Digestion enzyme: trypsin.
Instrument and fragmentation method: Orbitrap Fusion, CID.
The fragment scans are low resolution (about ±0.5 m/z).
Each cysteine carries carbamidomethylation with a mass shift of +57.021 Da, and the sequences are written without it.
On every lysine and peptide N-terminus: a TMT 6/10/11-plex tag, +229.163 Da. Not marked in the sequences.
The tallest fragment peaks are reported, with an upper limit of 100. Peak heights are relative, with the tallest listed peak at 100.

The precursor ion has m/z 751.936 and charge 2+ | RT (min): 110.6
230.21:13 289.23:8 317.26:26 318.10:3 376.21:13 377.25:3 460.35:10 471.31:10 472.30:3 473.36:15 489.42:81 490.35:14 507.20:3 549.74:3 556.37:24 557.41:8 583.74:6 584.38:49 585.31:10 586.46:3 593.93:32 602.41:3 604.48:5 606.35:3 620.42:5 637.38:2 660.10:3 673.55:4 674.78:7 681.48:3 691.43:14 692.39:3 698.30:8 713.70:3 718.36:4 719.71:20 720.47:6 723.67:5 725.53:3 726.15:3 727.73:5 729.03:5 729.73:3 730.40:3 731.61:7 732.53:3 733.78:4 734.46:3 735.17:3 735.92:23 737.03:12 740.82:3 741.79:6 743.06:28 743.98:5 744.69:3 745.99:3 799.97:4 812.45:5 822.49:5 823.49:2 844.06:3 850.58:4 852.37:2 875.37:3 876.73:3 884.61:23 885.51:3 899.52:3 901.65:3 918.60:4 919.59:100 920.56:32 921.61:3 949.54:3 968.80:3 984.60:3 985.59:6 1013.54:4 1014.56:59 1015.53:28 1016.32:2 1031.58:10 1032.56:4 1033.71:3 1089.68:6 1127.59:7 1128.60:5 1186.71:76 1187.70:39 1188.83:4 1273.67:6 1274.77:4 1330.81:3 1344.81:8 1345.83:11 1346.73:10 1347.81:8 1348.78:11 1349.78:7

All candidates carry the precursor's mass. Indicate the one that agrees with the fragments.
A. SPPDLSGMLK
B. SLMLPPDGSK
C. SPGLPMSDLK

Option: C; peptide: SPGLPMSDLK.

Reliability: 0.99
Fragment ions: 919.59 is y6 | 489.42 is y2 | 1186.71 is y9 | 1014.56 is b8 | 584.38 is b4 | 1187.70 is y9 M+1 | 920.56 is y6 M+1 | 593.93 is y9^2 | 1015.53 is b8 M+1 | 743.06 is precursor-18^2 | 317.26 is b1 | 556.37 is a4 | 691.43 is y4 | 490.35 is y2 M+1 | 376.21 is y1 | 471.31 is b3 | 460.35 is y6^2 | 585.31 is b4 M+1 | 289.23 is a1 | 1127.59 is b9 | 1089.68 is y8 | 604.48 is y3 | 822.49 is y5 | 1128.60 is b9 M+1 | 812.45 is b6 | 692.39 is y4 M+1 | 899.52 is b7 | 681.48 is b5 | 377.25 is y1 M+1 | 823.49 is y5 M+1